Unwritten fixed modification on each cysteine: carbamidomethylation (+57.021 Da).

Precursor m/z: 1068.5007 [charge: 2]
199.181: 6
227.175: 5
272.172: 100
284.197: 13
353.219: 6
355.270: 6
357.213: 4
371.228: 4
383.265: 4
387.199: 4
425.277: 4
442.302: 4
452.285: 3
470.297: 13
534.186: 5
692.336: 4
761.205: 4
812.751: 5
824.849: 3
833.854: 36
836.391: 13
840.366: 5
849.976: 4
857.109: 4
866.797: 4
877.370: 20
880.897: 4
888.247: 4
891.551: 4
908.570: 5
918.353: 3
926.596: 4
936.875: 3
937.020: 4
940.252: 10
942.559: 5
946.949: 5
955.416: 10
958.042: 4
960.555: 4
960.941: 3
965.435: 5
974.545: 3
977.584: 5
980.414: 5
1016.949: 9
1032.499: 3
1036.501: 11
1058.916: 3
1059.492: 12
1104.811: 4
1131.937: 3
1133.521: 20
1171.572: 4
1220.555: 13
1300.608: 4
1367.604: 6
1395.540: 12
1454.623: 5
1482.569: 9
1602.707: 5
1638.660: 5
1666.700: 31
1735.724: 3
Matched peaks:
- y2+, 272.172
- y3+, 387.199
- y6+, 692.336
- y8+, 836.391
- y9+, 965.435
- y11+, 1133.521
- y12+, 1220.555
- y14+, 1454.623
- y16+, 1666.700
- y16++, 833.854
- y17++, 877.370
- y19++, 955.416
- b2+, 227.175
- b3+, 284.197
- b4+, 383.265
- b5+, 470.297
- b12+, 1171.572
- b13+, 1300.608
- y16-CH4SO+, 1602.707
- y16-H2O++, 824.849
- y17-H2O+, 1735.724
- b5-H2O+, 452.285
- a2+, 199.181
- a4+, 355.270
- a5+, 442.302
- precursor-CH4SO++, 1036.501
- precursor-H2O++, 1059.492
- internal LGVS, 357.213
- internal PDSM[Oxidation]S, 534.186
Best match: LLGVSPDSM[Oxidation]SPAEGSSAFDPR
Confidence: near certain
Modifications: oxidation on M9 | Monoisotopic mass: 2134.9841 Da | Mass error: +1.3 ppm | Bonds covered: 12 of 20 | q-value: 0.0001 | From protein: Uncharacterized protein (TGME49_310170, A0A125YTK4) | Position in protein: 114-134 | Precursor neutral mass: 2134.987 Da | Residues whose order the peaks leave open: P6-D7, S8-M9, P11-A12, G14-S15, S16-F18, P20-R21

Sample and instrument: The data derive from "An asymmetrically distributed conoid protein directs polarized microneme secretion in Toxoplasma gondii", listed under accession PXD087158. Species of origin: Toxoplasma gondii ME49. Proximity-labelling proteomics in Toxoplasma gondii to map protein neighbourhoods of the inner conoid. CF5-TurboID samples were compared with cytosolic TurboID controls, and N- and C-terminal ICAT TurboID fusions were compared with matching controls, with two to three biological replicates each. Conditions of this sample: extract: streptavidin enrichment of biotinylated proteins, in-gel tryptic digest. Digestion protease: trypsin.